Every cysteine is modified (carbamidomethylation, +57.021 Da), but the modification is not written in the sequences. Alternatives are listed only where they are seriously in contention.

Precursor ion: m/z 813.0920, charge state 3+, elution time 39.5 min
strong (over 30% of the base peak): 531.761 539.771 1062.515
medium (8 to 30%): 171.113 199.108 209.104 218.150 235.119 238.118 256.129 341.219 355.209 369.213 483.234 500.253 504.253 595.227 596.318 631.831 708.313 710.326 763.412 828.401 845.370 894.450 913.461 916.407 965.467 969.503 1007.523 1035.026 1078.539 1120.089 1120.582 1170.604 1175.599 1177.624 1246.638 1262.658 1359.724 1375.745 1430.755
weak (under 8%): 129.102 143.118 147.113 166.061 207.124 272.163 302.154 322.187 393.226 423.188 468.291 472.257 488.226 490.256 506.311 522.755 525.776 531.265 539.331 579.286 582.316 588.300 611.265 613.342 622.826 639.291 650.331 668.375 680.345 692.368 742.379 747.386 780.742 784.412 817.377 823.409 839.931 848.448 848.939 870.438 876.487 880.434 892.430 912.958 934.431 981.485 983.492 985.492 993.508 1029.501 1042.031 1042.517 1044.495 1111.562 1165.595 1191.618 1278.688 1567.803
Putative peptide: PTGIMLEQHAIAIPHCEAIHAK
Estimated probability: 0.90
Modified residues: only the fixed ones; Chemical formula: C107H173N31O30S2; Precursor error: +5.6 ppm; Matched intensity: 81%; Backbone bonds with an ion: 21 of 21; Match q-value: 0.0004; Source protein: PTS system galactitol-specific EIIA component (gatA, P69814); Protein positions: 48-69; Taxon: Escherichia coli; Neutral mass: 2436.254 Da; Peptide ends: one end was not made by the enzyme
Ion assignments: 147.113 is y1, 218.150 is y2, 355.209 is y3, 468.291 is y4, 539.331 is y5, 668.375 is y6, 828.401 is y7, 965.467 is y8, 483.234 is y8^2+, 1062.515 is y9, 531.761 is y9^2+, 1175.599 is y10, 588.300 is y10^2+, 1246.638 is y11, 1359.724 is y12, 1430.755 is y13, 1567.803 is y14, 784.412 is y14^2+, 848.448 is y15^2+, 912.958 is y16^2+, 969.503 is y17^2+, 1035.026 is y18^2+, 1120.089 is y20^2+, 1170.604 is y21^2+, 780.742 is y21^3+, 199.108 is b2, 256.129 is b3, 369.213 is b4, 500.253 is b5, 613.342 is b6, 742.379 is b7, 870.438 is b8, 504.253 is b9^2+, 1078.539 is b10, 539.771 is b10^2+, 1191.618 is b11, 596.318 is b11^2+, 1262.658 is b12, 631.831 is b12^2+, 1375.745 is b13, 985.492 is b18^2+, 1042.031 is b19^2+, 129.102 is y1-H2O, 1044.495 is y9-H2O, 522.755 is y9-H2O^2+, 839.931 is y15-NH3^2+, 1111.562 is y20-NH3^2+, 238.118 is b3-H2O, 622.826 is b12-H2O^2+, 171.113 is a2, 341.219 is a4, 472.257 is a5, 207.124 is int PH-CO, 209.104 is int HA, 235.119 is int PH, 272.163 is int TGI, 302.154 is int GIM, 322.187 is int HAI, 393.226 is int HAIA, 595.227 is int PHCEA, 708.313 is int PHCEAI, 913.461 is y16^2+ 13C, 1120.582 is y20^2+ 13C

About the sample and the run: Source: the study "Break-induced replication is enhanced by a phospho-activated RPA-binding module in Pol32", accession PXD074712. Species listed for the study: Escherichia coli and Saccharomyces cerevisiae. Conditions of this sample: material: recombinant Trx-Pol32 RBM (aa 248-264) fusion protein expressed in E. coli; treatment: in vitro kinase reaction with TAP-tagged Cdc5. Proteins were cut into peptides with trypsin. The instrument was Orbitrap Exploris 480, and the fragmentation method was HCD.